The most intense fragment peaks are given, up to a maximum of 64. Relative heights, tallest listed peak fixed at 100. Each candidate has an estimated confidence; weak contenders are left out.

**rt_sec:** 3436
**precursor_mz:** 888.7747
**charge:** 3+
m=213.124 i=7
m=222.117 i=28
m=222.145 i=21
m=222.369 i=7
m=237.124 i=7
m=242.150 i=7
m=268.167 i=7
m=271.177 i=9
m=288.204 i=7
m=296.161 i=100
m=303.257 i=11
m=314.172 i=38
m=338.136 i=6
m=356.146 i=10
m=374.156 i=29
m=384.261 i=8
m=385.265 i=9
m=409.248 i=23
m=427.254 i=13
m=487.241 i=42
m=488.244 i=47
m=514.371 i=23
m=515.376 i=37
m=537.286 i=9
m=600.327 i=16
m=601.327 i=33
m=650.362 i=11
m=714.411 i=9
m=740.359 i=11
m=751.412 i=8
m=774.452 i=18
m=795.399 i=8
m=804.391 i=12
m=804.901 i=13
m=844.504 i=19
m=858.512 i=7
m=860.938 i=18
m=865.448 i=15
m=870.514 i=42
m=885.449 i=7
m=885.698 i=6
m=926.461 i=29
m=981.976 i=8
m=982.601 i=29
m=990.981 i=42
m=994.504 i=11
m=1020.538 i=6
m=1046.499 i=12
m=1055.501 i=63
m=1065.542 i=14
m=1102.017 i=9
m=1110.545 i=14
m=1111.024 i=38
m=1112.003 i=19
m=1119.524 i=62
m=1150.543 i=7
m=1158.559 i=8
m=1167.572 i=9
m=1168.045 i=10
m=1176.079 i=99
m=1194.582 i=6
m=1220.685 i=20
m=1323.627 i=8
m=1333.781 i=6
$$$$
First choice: EK[+56.0262]LQEEMLQREEAENTLQSFR
Chance of being right: 90%
PTMs: propionylation on K2 | Molecular formula: C112H182N32O41S | Calculated monoisotopic mass: 2663.2861 Da | Precursor mass error: +6.1 ppm | Cleavages seen: 16 of 20 | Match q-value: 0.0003 | Protein match: Vimentin (VIM, P08670) | Protein positions: 187-207 | Species: Homo sapiens | Neutral mass: 2663.302 Da | Order not fixed by the main ion series: E1-K2, Q18-R21
Peaks accounted for: 242.150 -> internal LQ, 296.161 -> b2-H2O, 314.172 -> b2, 409.248 -> b3-H2O, 427.254 -> b3, 537.286 -> y4, 650.362 -> y5, 740.359 -> y12(2+), 751.412 -> y6, 795.399 -> b6-H2O, 804.391 -> y13(2+), 860.938 -> y14(2+), 865.448 -> y7, 926.461 -> y15(2+), 981.976 -> y16-H2O(2+), 990.981 -> y16(2+), 994.504 -> y8, 1046.499 -> y17-H2O(2+), 1055.501 -> y17(2+), 1065.542 -> y9, 1111.024 -> y18-NH3(2+), 1119.524 -> y18(2+), 1167.572 -> b9-H2O, 1176.079 -> y19(2+), 1194.582 -> y10, 1323.627 -> y11

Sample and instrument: Taxonomy: Homo sapiens. Conditions of this sample: strain: U2OS; material: cells (histone gel bands from total extract). The protease used was trypsin. Spectra were recorded on Q Exactive HF using HCD fragmentation.